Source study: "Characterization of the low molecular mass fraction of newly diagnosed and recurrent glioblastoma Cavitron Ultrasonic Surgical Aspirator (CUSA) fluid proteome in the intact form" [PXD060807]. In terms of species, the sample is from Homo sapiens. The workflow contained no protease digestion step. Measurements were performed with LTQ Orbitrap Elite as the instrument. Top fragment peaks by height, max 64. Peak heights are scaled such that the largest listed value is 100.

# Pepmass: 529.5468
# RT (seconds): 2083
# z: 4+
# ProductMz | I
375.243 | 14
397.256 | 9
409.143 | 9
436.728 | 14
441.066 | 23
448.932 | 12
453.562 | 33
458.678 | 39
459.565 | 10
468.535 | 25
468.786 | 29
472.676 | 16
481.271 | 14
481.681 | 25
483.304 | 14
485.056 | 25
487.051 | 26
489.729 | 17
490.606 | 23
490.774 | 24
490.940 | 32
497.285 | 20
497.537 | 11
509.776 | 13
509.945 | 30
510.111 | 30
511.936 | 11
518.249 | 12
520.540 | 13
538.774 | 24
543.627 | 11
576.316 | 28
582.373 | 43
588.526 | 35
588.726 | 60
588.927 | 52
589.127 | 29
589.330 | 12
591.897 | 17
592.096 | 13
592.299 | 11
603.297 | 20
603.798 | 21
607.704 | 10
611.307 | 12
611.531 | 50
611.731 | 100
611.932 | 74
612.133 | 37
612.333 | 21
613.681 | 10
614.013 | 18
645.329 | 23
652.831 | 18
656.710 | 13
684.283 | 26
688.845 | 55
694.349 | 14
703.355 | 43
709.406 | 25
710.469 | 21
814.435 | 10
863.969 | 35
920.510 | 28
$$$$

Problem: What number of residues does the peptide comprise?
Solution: It contains 18 residues.

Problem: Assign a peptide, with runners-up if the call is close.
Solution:
1) RNIVVKTVEMRDGEVIKE [99%]

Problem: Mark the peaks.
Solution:
b7-18^2+ 397.256
b12^3+ 481.271
b4 483.304
y13^3+ 511.936
y9^2+ 538.774
b15^3+ 576.316
b5 582.373
y10^2+ 603.297
y10^2+ isotope 603.798
b16^3+ 614.013
y11^2+ 652.831
b17^3+ 656.710
y12-18^2+ 694.349
y12^2+ 703.355
b6 710.469
b14^2+ 814.435
b15^2+ 863.969
b16^2+ 920.510

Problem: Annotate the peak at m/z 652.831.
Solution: m/z 652.831 is assigned as y11^2+, that is, the last 11 residues (VEMRDGEVIKE), charge 2+.